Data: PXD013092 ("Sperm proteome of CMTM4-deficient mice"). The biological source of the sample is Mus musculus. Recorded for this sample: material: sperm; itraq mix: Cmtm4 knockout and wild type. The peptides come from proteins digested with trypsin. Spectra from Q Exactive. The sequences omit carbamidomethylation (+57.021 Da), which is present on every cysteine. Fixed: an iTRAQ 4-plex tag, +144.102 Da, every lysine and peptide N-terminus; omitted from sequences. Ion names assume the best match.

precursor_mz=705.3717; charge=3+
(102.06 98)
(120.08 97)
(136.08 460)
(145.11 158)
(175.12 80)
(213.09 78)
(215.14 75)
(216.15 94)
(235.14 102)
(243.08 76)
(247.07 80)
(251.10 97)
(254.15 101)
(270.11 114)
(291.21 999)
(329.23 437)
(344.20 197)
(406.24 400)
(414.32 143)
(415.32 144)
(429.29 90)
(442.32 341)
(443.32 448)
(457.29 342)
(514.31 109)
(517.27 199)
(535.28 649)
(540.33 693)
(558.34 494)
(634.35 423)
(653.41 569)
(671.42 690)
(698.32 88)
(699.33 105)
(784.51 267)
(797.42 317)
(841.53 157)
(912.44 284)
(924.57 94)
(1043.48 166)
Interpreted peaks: 291.21: y(1); 406.24: y(2); 535.28: y(3); 634.35: y(4); 797.42: y(5); 912.44: y(6); 1043.48: y(7); 216.15: b(1); 344.20: b(2); 457.29: b(3); 558.34: b(4); 671.42: b(5); 784.51: b(6); 841.53: b(7); 517.27: y(3)-H2O; 540.33: b(4)-H2O; 653.41: b(5)-H2O; 924.57: b(8)-H2O; 429.29: a(3); 215.14: internal LT; 247.07: internal MD; 102.06: imm E; 136.08: imm Y; 145.11: cleaved tag
Proposed sequence: AQLTLLGTEMDYVEDK
Confidence: near certain, 99%
Formula: C87[13C]6H152N20[15N]2O31S
Intensity explained: 76%
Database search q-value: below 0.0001